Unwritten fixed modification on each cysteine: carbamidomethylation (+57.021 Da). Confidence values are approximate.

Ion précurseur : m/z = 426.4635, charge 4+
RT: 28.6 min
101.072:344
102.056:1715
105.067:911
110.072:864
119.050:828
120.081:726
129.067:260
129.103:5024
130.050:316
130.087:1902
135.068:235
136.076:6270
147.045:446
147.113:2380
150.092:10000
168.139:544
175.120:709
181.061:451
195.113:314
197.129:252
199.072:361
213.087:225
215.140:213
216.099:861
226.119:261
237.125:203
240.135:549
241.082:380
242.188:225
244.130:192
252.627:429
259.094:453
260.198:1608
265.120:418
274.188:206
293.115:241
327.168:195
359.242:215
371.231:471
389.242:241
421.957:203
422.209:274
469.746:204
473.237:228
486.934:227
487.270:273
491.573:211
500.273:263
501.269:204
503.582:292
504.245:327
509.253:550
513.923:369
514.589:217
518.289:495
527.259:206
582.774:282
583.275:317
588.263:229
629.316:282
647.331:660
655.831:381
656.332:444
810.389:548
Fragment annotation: -
Call: not identified

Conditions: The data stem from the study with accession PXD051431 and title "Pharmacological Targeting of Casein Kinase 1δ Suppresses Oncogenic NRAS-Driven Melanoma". The sample was obtained from Homo sapiens. Sample conditions: strain: SK-MEL-103; material: cells; treatment: bait: FLAG-S-NRAS Q61R; extract: tandem affinity purification (anti-FLAG then S-protein). Enzyme used for proteolysis: trypsin. The mass spectrometer used was Q Exactive, with HCD as the fragmentation method.